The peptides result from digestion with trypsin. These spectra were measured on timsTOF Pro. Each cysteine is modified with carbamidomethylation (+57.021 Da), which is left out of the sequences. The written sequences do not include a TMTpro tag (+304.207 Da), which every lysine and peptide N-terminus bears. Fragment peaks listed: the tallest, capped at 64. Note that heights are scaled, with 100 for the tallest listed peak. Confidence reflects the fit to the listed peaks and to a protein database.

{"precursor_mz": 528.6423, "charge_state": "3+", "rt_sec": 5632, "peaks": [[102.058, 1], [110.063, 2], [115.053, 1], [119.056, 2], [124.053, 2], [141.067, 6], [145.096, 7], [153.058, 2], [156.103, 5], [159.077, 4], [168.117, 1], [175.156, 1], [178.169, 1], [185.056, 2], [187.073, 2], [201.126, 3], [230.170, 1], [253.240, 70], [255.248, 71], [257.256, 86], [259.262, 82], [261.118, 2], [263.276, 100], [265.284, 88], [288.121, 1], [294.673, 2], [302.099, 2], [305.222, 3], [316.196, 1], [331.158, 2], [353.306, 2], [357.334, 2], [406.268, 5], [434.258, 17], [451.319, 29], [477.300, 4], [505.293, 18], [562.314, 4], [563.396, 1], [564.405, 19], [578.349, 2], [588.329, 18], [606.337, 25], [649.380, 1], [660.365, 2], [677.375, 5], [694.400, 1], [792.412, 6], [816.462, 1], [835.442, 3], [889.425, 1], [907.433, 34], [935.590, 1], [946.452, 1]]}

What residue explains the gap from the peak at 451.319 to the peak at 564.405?
Observed difference: 113.086. Matching residue: leucine or isoleucine (L/I). Residue mass: 113.084.

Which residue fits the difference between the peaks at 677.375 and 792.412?
Between the peaks lies a gap of 115.037, matching aspartate (D), for which the residue mass is 115.027.

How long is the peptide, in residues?
Residue count: 9.

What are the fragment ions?
- 288.121: internal TAD
- 302.099: internal ADD
- 406.268: a1+
- 434.258: b1+
- 451.319: y1+
- 477.300: a2+
- 505.293: b2+
- 564.405: y2+
- 578.349: a3+
- 588.329: b3-H2O+
- 606.337: b3+
- 649.380: a4+
- 677.375: b4+
- 792.412: b5+
- 889.425: b6-H2O+
- 907.433: b6+

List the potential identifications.
EATADDLIK
Match confidence: high
Other possibilities: -